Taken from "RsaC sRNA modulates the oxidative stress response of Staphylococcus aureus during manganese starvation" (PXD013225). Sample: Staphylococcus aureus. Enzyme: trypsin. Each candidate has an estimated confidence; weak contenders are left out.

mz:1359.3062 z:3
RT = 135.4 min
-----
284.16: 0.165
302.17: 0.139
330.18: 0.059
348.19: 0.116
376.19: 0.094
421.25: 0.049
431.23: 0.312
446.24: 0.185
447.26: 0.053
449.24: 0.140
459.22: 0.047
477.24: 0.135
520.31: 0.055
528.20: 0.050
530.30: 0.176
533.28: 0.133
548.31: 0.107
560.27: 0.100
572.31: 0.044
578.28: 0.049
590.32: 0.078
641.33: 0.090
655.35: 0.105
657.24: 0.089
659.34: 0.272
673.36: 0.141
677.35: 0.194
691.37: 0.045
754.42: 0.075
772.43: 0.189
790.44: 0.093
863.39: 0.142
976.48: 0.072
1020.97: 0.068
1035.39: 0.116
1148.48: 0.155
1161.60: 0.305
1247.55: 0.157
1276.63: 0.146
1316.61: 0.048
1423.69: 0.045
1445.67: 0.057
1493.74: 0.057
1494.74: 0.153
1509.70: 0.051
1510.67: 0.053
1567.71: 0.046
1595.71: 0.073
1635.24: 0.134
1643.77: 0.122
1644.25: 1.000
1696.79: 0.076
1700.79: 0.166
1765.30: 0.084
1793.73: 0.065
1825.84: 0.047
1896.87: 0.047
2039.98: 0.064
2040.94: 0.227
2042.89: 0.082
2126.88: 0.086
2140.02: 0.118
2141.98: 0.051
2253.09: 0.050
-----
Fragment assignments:
y4: 446.24
y5: 533.28
y8: 863.39
y9: 976.48
y11: 1161.60
y14: 1493.74
b3: 302.17
b4: 449.24
b5: 548.31
b6: 677.35
b7: 790.44
y31-NH3²⁺: 1635.24
b3-H2O: 284.16
b4-H2O: 431.23
b5-H2O: 530.30
b6-H2O: 659.34
b7-H2O: 772.43
a4: 421.25
a5: 520.31
internal VTF-H2O: 330.18
internal VTF: 348.19
internal FVE: 376.19
internal TFVE: 477.24
internal PGDEE: 528.20
internal PGDEEE: 657.24
Top candidate: TVTFVELPGDEEESYQIVGSAESDAFNGKISNESPMAK, 90%
Elemental formula: C176H271N43O66S; Intensity explained: 45%; Bonds covered: 11 of 37; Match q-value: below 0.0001; From protein: Transcription elongation factor GreA (greA, P64283); Residues: 92-129; Protein's organism: Staphylococcus aureus; Neutral mass: 4074.897 Da; Stretches of unproven order: T1-T3, P8-D24, A25-N27, G28-K29, S31-E33, P35-K38